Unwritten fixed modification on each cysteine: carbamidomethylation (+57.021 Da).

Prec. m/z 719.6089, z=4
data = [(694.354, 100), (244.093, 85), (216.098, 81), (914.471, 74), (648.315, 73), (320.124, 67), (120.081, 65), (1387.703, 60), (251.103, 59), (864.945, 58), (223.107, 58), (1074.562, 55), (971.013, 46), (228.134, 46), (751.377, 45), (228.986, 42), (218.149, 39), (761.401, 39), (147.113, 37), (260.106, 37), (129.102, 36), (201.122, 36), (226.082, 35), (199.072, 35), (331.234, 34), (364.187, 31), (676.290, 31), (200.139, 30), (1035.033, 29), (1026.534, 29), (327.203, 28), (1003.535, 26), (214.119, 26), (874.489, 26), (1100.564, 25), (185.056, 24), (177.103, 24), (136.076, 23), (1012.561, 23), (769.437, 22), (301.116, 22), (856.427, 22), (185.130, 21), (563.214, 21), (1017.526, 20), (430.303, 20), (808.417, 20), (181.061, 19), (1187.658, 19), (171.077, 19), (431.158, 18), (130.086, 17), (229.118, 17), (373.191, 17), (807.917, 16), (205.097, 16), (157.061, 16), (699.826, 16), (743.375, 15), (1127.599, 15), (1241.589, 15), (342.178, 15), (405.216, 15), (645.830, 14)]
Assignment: NEGFDVMQIINLNPYDKDHAMVLAK 99%
Theoretical neutral mass: 2874.4044 Da
Precursor error: +0.7 ppm
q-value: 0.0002
Measured neutral mass: 2874.406 Da
Residues the ladder does not order: N1-E2, F4-D5, V6-I10, K17-D18, H19-M21
Ion assignments: 694.354 = y12++; 244.093 = b2; 216.098 = a2; 320.124 = GFD internal; 120.081 = imm. F; 1387.703 = y12; 864.945 = y15++; 228.134 = IN internal; 751.377 = y13++; 218.149 = y2; 147.113 = y1; 260.106 = MQ internal; 129.102 = y1-H2O; 201.122 = y2-NH3; 226.082 = b2-H2O; 331.234 = y3; 200.139 = y2-H2O; 177.103 = GF-CO internal; 136.076 = imm. Y; 1012.561 = y9; 769.437 = y7; 301.116 = b3; 856.427 = y15-NH3++; 185.130 = LA internal; 563.214 = b5; 430.303 = y4; 808.417 = y14++ isotope; 431.158 = b4-NH3; 130.086 = y1-NH3; 373.191 = MQI internal; 807.917 = y14++; 205.097 = GF internal; 1127.599 = y10; 342.178 = NLN internal; 645.830 = y11++

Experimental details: Recorded for this sample: organism: Metallosphaera javensis and Candidatus Micrarchaeota ARM-1; material: whole cells; treatment: co-culture with symbiont ARM-1. The enzyme used for digestion was trypsin. Instrument: Orbitrap Exploris 480 (fragmentation by HCD).